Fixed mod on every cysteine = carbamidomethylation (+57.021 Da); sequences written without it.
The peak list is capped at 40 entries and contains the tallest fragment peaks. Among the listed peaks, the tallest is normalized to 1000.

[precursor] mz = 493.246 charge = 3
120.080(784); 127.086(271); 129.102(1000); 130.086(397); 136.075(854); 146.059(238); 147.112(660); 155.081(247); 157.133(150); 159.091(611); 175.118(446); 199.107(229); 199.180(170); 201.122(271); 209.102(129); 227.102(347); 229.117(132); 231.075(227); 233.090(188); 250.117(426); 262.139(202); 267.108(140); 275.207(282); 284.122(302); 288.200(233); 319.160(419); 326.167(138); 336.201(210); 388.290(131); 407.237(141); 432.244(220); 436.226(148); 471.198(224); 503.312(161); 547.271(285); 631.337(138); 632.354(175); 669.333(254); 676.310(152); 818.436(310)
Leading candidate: NYGPEVWEDIKK (confidence 99%)
Formula: C68H100N16O21 | Calculated monoisotopic mass: 1476.7249 Da | Bond coverage: 6 of 11 | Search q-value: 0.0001 | Protein match: Guanylate cyclase soluble subunit beta-1 (Gucy1b1, O54865) | Location: 16-27 | Species: Mus musculus | Residues whose order the peaks leave open: N1-V6
Assignments:
y1: 147.112
y2: 275.207
y3: 388.290
y4: 503.312
y5: 632.354
y6: 818.436
y1-H2O: 129.102
y1-NH3: 130.086
a2: 250.117
int. GPE: 284.122
int. PEV: 326.167
Imm-Y: 136.075
Imm-W: 159.091

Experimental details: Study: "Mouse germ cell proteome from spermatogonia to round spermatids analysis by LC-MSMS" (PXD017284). The sample material stems from Mus musculus. Conditions of this sample: material: male germ cells; fraction: fraction 1. The protease here was trypsin. These are HCD spectra acquired on Q Exactive HF.